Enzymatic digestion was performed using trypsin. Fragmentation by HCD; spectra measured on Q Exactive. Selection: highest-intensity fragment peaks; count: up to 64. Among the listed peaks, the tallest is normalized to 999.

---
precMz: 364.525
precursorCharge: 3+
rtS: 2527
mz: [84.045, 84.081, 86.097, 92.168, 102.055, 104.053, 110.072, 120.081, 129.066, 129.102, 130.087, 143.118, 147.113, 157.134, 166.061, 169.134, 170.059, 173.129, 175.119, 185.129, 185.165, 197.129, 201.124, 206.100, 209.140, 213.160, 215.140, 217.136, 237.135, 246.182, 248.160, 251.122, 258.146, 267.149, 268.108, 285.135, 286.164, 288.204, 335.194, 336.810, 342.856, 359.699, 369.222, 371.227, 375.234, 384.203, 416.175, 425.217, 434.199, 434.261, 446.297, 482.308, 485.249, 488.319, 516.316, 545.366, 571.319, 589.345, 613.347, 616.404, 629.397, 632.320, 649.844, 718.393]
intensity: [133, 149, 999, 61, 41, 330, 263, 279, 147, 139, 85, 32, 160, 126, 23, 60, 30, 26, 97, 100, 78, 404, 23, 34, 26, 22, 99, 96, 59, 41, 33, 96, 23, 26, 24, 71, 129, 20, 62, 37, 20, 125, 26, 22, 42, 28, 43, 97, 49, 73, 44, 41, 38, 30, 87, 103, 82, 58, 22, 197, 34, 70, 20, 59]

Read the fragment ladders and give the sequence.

Neutral precursor mass: 1090.553 Da, from m/z 364.525 at charge 3+.

y fragments, read from the C-terminus, starting with one water and one proton (19.018):
y1 147.113: +128.095 = K
y2 248.160: +101.047 = T
y3 335.194: +87.034 = S
y4 434.261: +99.067 = V
y5 571.319: +137.058 = H
y6 718.393: +147.074 = F
MH+ exceeds the last y ion by 373.17, corresponding to a gap that this step does not resolve

What the steps support is [373.17 Da]FHVSTK; they leave the rest open.

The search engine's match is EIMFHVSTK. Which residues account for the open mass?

373.17 = EIM (calculated 373.167)
Whole peptide: calculated 1090.548 Da, measured 1090.553.

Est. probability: 0.99
Ions assigned: 86.097 (immonium L/I) | 104.053 (immonium M) | 120.081 (immonium F) | 110.072 (immonium H) | 147.113 (y1) | 84.081 (immonium K-NH3) | 129.102 (y1-H2O) | 84.045 (immonium E-H2O) | 286.164 (y5++) | 359.699 (y6++) | 215.140 (a2) | 425.217 (y7++) | 130.087 (y1-NH3) | 571.319 (y5) | 434.261 (y4) | 285.135 (internal FH) | 335.194 (y3) | 237.135 (internal HV) | 718.393 (y6) | 416.175 (internal MFH) | 102.055 (a1) | 248.160 (y2) | 384.203 (internal FHV) | 209.140 (internal HV-CO)